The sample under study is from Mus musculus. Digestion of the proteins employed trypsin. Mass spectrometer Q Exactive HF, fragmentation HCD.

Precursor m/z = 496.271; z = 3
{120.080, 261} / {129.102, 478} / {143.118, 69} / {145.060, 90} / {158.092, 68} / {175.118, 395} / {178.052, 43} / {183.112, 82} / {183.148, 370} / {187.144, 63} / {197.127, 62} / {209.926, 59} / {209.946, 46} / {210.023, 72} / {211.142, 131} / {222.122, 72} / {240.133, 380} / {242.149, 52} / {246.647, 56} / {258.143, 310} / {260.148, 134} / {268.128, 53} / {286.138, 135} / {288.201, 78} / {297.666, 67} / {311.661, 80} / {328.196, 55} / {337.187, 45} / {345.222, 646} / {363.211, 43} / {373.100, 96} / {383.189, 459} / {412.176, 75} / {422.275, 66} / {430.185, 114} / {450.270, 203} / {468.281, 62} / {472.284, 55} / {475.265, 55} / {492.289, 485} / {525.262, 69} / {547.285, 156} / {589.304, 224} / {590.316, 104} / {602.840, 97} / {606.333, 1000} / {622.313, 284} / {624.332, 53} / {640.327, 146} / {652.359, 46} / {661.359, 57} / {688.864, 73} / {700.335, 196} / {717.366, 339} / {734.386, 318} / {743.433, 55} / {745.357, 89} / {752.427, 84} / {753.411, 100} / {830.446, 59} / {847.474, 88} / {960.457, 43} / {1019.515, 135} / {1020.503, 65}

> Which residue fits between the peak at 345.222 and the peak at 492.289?
Gap 147.067: phenylalanine (F), residue mass 147.068.

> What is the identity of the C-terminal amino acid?
Arginine (R).

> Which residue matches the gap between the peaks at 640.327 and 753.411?
A gap of 113.084 fits leucine or isoleucine (L/I), residue mass 113.084.

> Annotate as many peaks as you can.
175.12,y1+
288.20,y2+
345.22,y3+
492.29,y4+
246.65,y4++
606.33,y5+
734.39,y6+
847.47,y7+
1019.52,y8+
258.14,b2+
468.28,b4+
640.33,b5+
753.41,b6+
158.09,y1-NH3+
328.20,y3-NH3+
475.27,y4-NH3+
589.30,y5-NH3+
717.37,y6-NH3+
830.45,y7-NH3+
240.13,b2-H2O+
337.19,b3-H2O+
450.27,b4-H2O+
622.31,b5-H2O+
311.66,b5-H2O++
183.15,internal-PI-CO
211.14,internal-PI
242.15,internal-LQ
286.14,internal-ID[Carbamidomethyl]
383.19,internal-PID[Carbamidomethyl]
624.33,internal-PID[Carbamidomethyl]LQ
120.08,Imm-F

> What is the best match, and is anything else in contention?
EKPID[Carbamidomethyl]LQNFGLR 0.90

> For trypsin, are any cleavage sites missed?
No.

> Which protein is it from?
SWI/SNF complex subunit SMARCC1 (Smarcc1, P97496), residues 590 to 601.

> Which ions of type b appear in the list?
b2, b4, b5 and b6.